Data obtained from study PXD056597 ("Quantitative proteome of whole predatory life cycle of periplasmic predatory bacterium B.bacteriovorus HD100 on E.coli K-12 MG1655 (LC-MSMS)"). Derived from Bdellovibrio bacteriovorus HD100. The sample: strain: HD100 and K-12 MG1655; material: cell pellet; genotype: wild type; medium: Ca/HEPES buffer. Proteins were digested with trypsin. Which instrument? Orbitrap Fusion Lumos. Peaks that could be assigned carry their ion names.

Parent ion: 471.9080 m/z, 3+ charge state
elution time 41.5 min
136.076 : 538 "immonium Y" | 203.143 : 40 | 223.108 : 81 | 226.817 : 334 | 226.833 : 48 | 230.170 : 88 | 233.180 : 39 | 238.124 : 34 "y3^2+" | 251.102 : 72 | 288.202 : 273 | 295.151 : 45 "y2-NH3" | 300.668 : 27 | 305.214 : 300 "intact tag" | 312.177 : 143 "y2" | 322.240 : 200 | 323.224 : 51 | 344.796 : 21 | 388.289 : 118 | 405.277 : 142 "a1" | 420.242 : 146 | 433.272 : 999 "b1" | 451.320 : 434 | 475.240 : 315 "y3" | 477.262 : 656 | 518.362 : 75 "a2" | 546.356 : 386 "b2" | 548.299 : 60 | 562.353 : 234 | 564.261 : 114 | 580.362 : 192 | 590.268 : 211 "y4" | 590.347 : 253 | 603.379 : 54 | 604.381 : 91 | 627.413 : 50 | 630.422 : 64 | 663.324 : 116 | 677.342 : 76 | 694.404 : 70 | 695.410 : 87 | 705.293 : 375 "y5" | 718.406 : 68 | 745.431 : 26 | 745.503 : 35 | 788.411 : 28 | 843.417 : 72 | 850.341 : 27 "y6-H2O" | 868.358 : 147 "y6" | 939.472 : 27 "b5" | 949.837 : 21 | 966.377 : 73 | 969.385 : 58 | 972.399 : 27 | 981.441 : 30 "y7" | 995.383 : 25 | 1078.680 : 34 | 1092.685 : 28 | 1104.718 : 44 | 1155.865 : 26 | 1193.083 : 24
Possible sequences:
- [+304.2071]-QLYDDYHR (99%)
Molecular formula: C57[13C]7H93N15[15N]2O19; Calculated monoisotopic mass: 1412.7009 Da; Precursor error: +0.9 ppm; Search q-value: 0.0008